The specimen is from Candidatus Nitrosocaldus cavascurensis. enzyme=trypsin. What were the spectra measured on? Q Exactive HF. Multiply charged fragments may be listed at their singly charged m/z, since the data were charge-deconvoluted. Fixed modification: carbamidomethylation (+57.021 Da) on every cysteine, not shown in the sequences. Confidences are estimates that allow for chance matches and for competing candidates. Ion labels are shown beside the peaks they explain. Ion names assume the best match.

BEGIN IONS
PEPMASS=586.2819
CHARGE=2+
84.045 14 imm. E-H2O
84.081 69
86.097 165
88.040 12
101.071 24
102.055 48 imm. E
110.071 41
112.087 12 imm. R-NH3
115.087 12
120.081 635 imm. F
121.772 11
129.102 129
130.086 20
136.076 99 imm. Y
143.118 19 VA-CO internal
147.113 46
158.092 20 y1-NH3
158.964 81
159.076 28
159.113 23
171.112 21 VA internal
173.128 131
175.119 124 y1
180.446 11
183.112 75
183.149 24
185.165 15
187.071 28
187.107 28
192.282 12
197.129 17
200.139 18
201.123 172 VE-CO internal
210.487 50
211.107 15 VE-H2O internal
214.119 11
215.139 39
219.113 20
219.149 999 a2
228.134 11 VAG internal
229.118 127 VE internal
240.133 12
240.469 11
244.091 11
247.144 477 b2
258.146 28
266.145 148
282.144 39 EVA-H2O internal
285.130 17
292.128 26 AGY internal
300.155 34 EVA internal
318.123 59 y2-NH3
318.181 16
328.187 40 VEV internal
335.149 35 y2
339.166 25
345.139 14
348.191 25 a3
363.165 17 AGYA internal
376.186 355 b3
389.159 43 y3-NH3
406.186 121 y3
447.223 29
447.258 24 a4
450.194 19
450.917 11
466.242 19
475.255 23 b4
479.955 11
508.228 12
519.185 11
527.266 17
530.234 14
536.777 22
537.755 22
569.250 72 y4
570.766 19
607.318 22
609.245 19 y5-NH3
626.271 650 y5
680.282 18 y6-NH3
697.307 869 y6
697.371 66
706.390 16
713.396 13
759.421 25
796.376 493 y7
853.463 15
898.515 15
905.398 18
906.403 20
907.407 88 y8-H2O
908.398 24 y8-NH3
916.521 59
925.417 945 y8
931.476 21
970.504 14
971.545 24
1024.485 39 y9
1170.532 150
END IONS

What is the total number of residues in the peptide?
10 residues.

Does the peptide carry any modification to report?
No modification to report.

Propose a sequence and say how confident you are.
1. FVEVAGYACR (prob. 0.99)

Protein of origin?
Vacuolar iron transporter family protein (NCAV_0720, A0A2K5AQH0), residues 11 to 20.